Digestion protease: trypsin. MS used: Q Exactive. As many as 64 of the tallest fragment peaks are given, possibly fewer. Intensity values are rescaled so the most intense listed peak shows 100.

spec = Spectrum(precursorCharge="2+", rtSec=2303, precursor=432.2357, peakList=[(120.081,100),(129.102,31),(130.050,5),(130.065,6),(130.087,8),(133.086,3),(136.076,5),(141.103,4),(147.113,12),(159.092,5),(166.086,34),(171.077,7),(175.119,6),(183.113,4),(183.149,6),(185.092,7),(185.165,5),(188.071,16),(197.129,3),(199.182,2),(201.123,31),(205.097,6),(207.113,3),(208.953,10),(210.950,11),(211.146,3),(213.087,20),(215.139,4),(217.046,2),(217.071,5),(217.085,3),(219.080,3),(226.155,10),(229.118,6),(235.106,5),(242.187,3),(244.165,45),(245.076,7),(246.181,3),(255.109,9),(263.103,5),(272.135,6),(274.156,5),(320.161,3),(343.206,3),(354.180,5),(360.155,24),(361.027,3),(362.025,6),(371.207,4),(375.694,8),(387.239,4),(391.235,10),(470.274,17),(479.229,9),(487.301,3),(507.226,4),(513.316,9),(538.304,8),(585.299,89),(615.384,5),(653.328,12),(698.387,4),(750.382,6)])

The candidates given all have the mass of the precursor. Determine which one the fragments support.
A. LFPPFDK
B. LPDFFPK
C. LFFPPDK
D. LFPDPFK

Candidate B, LPDFFPK.

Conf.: 99%
Labelled peaks: 120.081 (imm. F), 129.102 (y1-H2O), 130.087 (y1-NH3), 147.113 (y1), 183.149 (a2), 211.146 (b2), 226.155 (y2-H2O), 244.165 (y2), 360.155 (int. PDF), 375.694 (y6++), 391.235 (y3), 507.226 (int. PDFF), 538.304 (y4), 653.328 (y5), 750.382 (y6)